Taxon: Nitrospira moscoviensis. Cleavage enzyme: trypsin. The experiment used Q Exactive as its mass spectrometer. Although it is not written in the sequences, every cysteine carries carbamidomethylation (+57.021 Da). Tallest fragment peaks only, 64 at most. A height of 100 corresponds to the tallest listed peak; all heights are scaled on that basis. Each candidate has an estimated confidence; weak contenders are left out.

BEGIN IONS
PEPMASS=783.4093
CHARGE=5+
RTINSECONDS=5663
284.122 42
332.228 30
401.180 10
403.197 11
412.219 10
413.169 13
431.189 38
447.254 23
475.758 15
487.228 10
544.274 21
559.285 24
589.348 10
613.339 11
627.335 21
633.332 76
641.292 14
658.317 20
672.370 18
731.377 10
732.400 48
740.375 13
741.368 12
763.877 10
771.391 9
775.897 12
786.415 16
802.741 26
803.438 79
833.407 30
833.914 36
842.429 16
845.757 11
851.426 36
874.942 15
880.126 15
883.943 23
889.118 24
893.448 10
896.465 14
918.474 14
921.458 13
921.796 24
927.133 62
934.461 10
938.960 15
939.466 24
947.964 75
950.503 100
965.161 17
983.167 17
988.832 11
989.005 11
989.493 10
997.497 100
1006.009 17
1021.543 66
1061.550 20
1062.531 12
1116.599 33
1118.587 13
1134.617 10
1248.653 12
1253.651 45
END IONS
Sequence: VVFSRPLTTDHPEADTQVKPGEFINIAFAVWDGKK
Probability correct: 99%
PTMs: none
Formula: C180H274N46O52
Monoisotopic mass: 3912.0210 Da
Precursor mass error: -2.8 ppm
Bond coverage: 20 of 34
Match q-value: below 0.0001
Protein's organism: Nitrospira moscoviensis
Residues whose order the peaks leave open: V1-R5, P6-D10, P12-E13, P20-F23, G33-K35
Annotated peaks:
ion	m/z
y3 +GKK	332.228
y4 +D	447.254
y5 +W	633.332
y6 +V	732.400
y7 +A	803.438
y8 +F	950.503
y8++	475.758
y9 +A	1021.543
y10 +I	1134.617
y11 +N	1248.653
y16++	896.465
b5	589.348
b10	1116.599
b11 +H	1253.651
b11++	627.335
b13++ +PE	740.375
b14++ +A	775.897
b15++ +D	833.407
b16++ +T	883.943
b17++ +Q	947.964
b18++ +V	997.497
b19++ +K	1061.550
b23+++	851.426
b24+++ +I	889.118
b25+++ +N	927.133
y7-NH3	786.415
y12-H2O++	672.370
b13-H2O++	731.377
b16-H2O++	874.942
b17-H2O++	938.960
b17-NH3++	939.466
int PGE	284.122
int VWD	401.180
int KPGE	412.219
int PGEF	431.189
int WDGK	487.228
int PGEFI	544.274
int PGEFIN	658.317
b15++ M+1	833.914